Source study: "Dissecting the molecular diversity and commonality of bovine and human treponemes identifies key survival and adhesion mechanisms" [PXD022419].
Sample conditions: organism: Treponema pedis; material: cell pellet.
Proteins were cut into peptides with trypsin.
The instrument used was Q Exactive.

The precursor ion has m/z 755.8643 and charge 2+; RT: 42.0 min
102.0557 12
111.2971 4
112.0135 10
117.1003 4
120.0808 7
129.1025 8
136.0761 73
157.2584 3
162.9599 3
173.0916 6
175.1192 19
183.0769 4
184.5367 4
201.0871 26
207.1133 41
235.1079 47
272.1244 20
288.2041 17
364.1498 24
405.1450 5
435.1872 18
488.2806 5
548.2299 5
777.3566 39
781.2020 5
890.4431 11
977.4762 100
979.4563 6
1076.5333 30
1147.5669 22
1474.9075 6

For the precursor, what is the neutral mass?
1509.714 Da, from (m/z − 1.00728) × 2.

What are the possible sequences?
YAEAVSIC(cam)EAEIR - very high, 99%

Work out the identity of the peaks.
- y8, 977.48
- Y immonium, 136.08
- b2, 235.11
- a2, 207.11
- y6, 777.36
- y9, 1076.53
- AE internal, 201.09
- b3, 364.15
- y10, 1147.57
- AEA internal, 272.12
- y1, 175.12
- b4, 435.19
- y2, 288.20
- E immonium, 102.06
- y7, 890.44
- AE-28 internal, 173.09
- y4, 488.28
- AE-18 internal, 183.08